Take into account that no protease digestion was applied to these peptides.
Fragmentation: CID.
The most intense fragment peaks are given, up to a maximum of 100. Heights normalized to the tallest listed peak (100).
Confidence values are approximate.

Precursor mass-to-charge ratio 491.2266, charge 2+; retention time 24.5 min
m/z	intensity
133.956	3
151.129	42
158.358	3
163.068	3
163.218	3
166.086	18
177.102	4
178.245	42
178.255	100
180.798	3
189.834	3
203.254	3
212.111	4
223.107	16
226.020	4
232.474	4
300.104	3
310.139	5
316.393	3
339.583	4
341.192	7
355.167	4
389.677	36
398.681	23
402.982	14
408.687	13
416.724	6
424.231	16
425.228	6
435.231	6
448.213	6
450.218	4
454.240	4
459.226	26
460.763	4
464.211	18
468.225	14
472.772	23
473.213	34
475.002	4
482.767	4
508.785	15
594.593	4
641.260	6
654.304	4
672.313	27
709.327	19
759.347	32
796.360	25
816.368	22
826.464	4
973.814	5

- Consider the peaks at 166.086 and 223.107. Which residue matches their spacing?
  Subtraction gives 57.021, which matches the residue mass of glycine (G) (57.021).

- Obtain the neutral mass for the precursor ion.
  It comes to 980.439 Da, via (m/z − 1.00728) × 2.

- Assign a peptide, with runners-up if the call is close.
  SPRM[Oxidation]PSSGF
How sure: 99%
Not ruled out: none found

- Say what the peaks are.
  166.086 y1, 223.107 y2, 310.139 y3, 341.192 b3, 408.687 b8^2, 424.231 b4-CH4SO, 459.226 prec-CH4SO^2, 641.260 y6, 654.304 b6-H2O, 672.313 b6, 759.347 b7, 816.368 b8

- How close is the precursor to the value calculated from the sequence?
  The error is +0.1 ppm, given a calculated m/z of 491.2266.

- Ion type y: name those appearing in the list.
  y1, y2, y3 and y6.

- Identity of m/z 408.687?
  The annotation at m/z 408.687 is b8^2, which stands for the first 8 residues (SPRMPSSG), charge 2+.